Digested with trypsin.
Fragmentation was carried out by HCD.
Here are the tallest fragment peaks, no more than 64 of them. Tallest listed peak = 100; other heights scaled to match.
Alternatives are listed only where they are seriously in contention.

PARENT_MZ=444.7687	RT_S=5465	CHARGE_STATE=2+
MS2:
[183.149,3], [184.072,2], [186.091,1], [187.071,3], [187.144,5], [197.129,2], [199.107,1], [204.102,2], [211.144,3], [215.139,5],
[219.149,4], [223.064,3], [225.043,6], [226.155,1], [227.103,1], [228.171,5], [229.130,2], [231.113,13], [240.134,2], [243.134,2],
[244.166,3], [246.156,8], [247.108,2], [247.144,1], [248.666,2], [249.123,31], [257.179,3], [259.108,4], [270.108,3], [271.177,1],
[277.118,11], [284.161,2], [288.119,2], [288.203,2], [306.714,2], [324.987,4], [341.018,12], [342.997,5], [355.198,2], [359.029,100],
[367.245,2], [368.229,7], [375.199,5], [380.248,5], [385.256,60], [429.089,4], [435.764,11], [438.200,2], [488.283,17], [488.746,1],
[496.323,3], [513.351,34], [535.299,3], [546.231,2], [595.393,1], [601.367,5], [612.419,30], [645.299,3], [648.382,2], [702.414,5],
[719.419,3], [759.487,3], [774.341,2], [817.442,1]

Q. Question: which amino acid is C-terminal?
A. That is arginine (R).

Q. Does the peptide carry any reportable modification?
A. None to report.

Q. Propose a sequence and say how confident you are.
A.
#1 EFVKPLR (confidence 99%)

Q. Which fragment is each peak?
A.
ion	m/z
y3	385.256
y4	513.351
a2	249.123
y5	612.419
b2	277.118
precursor-H2O^2	435.764
y3-NH3	368.229
y6^2	380.248
internal VK	228.171
b2-H2O	259.108
internal FV-CO	219.149
internal PL	211.144
y6	759.487
y4^2	257.179
internal PL-CO	183.149
y4-NH3	496.323
y4-NH3^2	248.666
y3-H2O	367.245
y2	288.203
y5^2	306.714
y2-NH3	271.177
y5-NH3	595.393
internal KP	226.155
internal FV	247.144

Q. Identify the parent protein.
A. Pyridoxine 5'-phosphate synthase (pdxJ, Q8KFJ5), residues 115 to 121.

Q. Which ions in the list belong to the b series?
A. b2.

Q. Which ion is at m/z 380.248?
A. m/z 380.248: y6^2, the last 6 residues (FVKPLR), charge 2+.